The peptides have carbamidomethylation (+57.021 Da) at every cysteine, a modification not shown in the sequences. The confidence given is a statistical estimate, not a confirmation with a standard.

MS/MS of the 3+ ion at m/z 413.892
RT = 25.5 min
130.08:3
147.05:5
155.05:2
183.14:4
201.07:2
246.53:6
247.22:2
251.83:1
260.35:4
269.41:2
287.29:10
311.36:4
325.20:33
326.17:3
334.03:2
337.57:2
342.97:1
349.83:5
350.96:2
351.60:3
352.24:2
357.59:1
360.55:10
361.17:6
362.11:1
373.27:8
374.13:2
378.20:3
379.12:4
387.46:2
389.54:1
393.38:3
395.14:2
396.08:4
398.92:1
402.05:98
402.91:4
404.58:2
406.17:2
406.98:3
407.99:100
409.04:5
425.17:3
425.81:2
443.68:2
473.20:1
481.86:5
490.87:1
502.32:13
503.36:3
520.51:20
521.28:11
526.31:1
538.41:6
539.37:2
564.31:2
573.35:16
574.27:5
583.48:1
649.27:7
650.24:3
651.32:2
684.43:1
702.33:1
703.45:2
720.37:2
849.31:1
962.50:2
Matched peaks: y1 147.05; y3 373.27; y4 502.32; y5 573.35; y5(2+) 287.29; y6(2+) 351.60; b4 425.17; y1-NH3 130.08; b6-H2O 649.27; b6-H2O(2+) 325.20; b7-H2O(2+) 360.55; b9-H2O(2+) 481.86; precursor-H2O(3+) 407.99; y3 iso1 374.13; y5 iso1 574.27; b6-H2O iso1 650.24
Sequences that fit: {"ESHALEAELIK": "99%"}
Calculated mass: 1238.6507 Da
Intensity explained: 47%
Bond coverage: 6 of 10
Neutral mass: 1238.654 Da
Residues the ladder does not order: E1-A4

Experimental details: Sample source (organism): Eubacterium limosum. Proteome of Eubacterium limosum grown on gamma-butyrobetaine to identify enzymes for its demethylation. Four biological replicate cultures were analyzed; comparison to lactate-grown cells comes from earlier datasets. Experimental condition: strain: ATCC 8486; genome: CP019962.1; material: cells; treatment: gamma-butyrobetaine as growth substrate; dose: 50 mM; medium: defined anaerobic low salt medium. The protein sample was treated with trypsin for digestion. MS used: Orbitrap Fusion. Fragment tolerance: 0.5 m/z.